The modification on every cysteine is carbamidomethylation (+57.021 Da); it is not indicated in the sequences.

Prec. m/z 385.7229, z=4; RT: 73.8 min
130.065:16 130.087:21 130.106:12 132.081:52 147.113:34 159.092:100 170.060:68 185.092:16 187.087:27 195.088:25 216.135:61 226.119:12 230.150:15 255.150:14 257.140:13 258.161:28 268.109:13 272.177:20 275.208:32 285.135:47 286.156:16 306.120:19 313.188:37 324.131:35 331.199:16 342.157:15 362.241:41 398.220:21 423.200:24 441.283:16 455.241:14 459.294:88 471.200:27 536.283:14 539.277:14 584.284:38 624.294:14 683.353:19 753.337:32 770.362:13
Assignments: y1-NH3 (130.087); y1 (147.113); imm(W) (159.092); y4++ (230.150); a2 (258.161); y2 (275.208); b2 (286.156); internal HGE-H2O (306.120); internal PSK (313.188); internal HGE (324.131); internal FHG (342.157); y3 (362.241); internal IFH (398.220); internal HGEV (423.200); y4-H2O (441.283); internal IFHG (455.241); y4 (459.294); internal FHGE (471.200)
ID: VWIFHGEVLPSKK
Conf.: 99%
Alternatives: none found
Chemical formula: C75H114N18O17
Calculated mass: 1538.8609 Da
Mass error: +1.0 ppm
Backbone bonds with an ion: 5 of 12
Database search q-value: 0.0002
Species: Fusobacterium nucleatum
Observed mass: 1538.862 Da
Residues whose order the peaks leave open: V1-W2, I3-L9

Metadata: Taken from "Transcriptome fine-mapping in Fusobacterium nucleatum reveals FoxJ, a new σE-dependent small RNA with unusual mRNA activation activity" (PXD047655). The material is from Fusobacterium nucleatum subsp. nucleatum ATCC 23726. Conditions of this sample: strain: ATCC 23726; material: cells; genome: NZ_CP028109.1. Digestion enzyme: trypsin. The peptide ions were fragmented by HCD; the mass spectrometer was Orbitrap Fusion.